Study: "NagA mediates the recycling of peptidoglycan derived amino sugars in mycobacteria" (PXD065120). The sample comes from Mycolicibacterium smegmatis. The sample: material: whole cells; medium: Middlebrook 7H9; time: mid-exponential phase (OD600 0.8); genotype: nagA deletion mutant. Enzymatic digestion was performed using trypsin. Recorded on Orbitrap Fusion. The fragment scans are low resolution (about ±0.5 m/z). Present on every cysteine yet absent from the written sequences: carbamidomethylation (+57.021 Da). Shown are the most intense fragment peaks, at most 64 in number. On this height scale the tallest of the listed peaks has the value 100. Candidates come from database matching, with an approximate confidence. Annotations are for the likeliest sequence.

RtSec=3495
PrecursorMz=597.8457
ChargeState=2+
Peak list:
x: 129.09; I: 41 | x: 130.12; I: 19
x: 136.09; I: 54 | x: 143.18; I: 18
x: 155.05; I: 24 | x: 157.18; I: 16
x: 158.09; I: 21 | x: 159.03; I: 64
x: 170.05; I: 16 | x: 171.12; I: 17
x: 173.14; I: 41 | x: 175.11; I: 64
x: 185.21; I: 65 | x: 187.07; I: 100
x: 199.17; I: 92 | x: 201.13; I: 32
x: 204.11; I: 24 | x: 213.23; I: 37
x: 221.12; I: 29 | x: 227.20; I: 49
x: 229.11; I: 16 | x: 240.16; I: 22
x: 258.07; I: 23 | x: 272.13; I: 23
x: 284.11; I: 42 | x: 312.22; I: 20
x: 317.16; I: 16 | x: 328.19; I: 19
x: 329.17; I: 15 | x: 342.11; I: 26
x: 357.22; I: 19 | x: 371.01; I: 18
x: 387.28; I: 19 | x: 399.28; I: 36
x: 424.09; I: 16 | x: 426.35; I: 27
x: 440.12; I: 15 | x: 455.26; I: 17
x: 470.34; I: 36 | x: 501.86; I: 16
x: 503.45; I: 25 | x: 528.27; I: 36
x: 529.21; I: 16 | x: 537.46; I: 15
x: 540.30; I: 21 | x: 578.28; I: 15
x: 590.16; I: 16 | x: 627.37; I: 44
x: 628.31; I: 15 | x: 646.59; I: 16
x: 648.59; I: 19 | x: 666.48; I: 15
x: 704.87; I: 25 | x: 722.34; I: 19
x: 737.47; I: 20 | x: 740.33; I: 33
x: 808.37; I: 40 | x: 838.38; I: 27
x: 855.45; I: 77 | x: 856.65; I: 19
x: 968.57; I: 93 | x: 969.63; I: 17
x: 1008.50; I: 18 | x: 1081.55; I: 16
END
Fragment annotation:
175.11  y1
312.22  y2
399.28  y3
528.27  y4
627.37  y5
740.33  y6
371.01  y6 2+
855.45  y7
968.57  y8
1081.55  y9
227.20  b2
455.26  b4
157.18  y1-H2O
158.09  y1-NH3
838.38  y7-NH3
199.17  a2
529.21  y4 13C
628.31  y5 13C
969.63  y8 13C
Peptide call: ILLDLVESHR, 99%
Chemical formula: C53H91N15O16
Cleavages seen: 9 of 9
Protein match: 3-carboxy-cis,cis-muconate cycloisomerase (MSMEI_2541, I7G8W1)
Neutral mass: 1193.677 Da
Order taken from the database: none